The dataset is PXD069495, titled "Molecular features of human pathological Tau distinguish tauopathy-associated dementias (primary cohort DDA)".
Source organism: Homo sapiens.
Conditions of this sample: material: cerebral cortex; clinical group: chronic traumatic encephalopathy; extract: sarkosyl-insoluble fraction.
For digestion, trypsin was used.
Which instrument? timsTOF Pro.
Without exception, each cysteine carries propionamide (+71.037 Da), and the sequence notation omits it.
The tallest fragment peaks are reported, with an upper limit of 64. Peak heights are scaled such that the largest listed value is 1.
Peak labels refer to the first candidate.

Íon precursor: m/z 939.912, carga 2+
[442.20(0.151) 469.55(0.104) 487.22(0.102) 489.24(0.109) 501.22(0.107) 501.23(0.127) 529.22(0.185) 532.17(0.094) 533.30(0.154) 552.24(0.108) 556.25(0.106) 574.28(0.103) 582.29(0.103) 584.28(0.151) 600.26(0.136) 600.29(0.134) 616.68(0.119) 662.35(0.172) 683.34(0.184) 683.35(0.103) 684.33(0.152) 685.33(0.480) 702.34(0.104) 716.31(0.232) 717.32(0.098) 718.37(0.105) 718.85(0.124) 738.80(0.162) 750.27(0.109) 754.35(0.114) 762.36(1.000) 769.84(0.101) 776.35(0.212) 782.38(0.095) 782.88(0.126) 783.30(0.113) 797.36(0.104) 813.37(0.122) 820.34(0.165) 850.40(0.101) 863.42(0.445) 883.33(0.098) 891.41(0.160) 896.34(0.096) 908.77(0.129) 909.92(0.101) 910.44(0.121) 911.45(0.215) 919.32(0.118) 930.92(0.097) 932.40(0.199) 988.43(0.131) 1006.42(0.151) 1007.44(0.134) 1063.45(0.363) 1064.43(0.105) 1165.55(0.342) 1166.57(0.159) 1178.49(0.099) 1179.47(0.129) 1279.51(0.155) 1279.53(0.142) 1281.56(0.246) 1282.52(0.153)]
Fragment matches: 762.36 y(6) | 891.41 y(7) | 1006.42 y(8) | 1063.45 y(9) | 1178.49 y(10) | 1279.53 y(11) | 797.36 y(14)++ | 487.22 b(5) | 600.29 b(6) | 988.43 b(10) | 582.29 b(6)-H2O | 683.34 b(7)-H2O | 684.33 b(7)-NH3 | 930.92 precursor-H2O++
Top candidate: VGESNLTN[Deamidated]GDEPTQCSR, 98%
Monoisotopic mass: 1877.8061 Da
Explained intensity: 28%
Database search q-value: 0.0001
Protein match: MMS19 nucleotide excision repair protein homolog (MMS19, Q96T76)
Location: 535-551
Neutral mass: 1877.809 Da